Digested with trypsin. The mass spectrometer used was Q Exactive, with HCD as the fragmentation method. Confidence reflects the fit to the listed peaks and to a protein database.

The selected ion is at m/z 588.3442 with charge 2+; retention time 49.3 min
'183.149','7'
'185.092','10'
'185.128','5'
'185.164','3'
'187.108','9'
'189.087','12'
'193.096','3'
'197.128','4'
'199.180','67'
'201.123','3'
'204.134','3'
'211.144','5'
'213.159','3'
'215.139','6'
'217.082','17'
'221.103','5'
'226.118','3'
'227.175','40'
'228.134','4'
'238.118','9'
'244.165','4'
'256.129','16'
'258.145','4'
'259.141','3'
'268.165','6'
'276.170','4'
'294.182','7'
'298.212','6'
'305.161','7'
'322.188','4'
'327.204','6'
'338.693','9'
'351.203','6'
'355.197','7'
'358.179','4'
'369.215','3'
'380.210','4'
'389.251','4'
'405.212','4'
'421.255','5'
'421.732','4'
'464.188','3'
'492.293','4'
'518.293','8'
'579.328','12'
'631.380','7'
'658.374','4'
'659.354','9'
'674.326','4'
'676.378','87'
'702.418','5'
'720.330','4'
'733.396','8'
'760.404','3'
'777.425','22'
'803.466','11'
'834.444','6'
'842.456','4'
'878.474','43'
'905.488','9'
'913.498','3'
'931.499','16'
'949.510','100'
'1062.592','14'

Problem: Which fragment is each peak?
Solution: 185.092 (internal PS) | 185.128 (internal LA) | 199.180 (a2) | 227.175 (b2) | 238.118 (internal PSA-H2O) | 256.129 (internal PSA) | 258.145 (internal SAV) | 298.212 (b3) | 305.161 (y2-NH3) | 322.188 (y2) | 338.693 (y6^2) | 355.197 (internal PSAV) | 380.210 (y7-H2O^2) | 405.212 (internal SAVF) | 421.255 (y3) | 492.293 (y4) | 579.328 (y5) | 659.354 (y6-NH3) | 676.378 (y6) | 760.404 (y7-NH3) | 777.425 (y7) | 878.474 (y8) | 931.499 (y9-H2O) | 949.510 (y9) | 1062.592 (y10)

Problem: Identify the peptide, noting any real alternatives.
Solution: ILATTPSAVFR (prob. 99%)